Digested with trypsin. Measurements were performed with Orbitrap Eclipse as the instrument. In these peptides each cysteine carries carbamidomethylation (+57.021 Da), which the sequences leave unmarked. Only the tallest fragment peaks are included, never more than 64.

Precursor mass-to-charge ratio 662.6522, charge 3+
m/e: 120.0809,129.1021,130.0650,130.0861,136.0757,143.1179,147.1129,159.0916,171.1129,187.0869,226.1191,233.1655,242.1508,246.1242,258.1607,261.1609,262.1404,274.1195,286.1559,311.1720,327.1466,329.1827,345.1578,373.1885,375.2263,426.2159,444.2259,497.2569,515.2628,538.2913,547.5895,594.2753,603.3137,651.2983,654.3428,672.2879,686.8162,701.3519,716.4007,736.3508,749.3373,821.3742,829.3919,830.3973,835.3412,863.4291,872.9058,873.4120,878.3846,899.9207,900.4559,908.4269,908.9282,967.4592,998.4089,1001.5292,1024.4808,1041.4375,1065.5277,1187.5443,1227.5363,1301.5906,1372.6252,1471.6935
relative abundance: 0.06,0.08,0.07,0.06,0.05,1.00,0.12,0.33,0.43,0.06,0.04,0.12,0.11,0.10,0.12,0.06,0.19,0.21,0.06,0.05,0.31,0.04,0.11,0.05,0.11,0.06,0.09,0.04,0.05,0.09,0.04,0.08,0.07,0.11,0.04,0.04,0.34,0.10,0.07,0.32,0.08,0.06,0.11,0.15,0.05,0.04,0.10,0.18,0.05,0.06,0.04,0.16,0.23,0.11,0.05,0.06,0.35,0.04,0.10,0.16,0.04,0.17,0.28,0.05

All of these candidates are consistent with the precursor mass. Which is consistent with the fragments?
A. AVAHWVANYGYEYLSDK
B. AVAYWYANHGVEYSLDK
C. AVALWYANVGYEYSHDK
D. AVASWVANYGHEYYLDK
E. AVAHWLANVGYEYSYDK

D, namely AVASWVANYGHEYYLDK.

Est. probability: 0.99
Peak labels: 129.1021 -> y1-H2O, 130.0861 -> y1-NH3, 136.0757 -> immonium Y, 143.1179 -> a2, 147.1129 -> y1, 159.0916 -> immonium W, 171.1129 -> b2, 242.1508 -> b3, 246.1242 -> int SW-CO, 258.1607 -> int WV-CO, 262.1404 -> y2, 274.1195 -> int SW, 286.1559 -> int WV, 311.1720 -> b4-H2O, 327.1466 -> int ASW-H2O, 329.1827 -> b4, 345.1578 -> int ASW, 373.1885 -> int SWV, 375.2263 -> y3, 444.2259 -> int VASW, 497.2569 -> b5-H2O, 515.2628 -> b5, 538.2913 -> y4, 594.2753 -> y9^2+, 651.2983 -> y10^2+, 686.8162 -> y11^2+, 701.3519 -> y5, 736.3508 -> y12^2+, 829.3919 -> y13^2+, 830.3973 -> y6, 872.9058 -> y14^2+, 873.4120 -> y14^2+ isotope, 899.9207 -> y15-NH3^2+, 908.4269 -> y15^2+, 908.9282 -> y15^2+ isotope, 967.4592 -> y7, 1024.4808 -> y8, 1187.5443 -> y9, 1301.5906 -> y10, 1372.6252 -> y11, 1471.6935 -> y12
Another precursor seems to contribute: LFTTM[+15.9949]LGELER (2+), giving 261.1609 -> b2, 603.3137 -> y5, 716.4007 -> y6, 863.4291 -> y7, 1065.5277 -> y9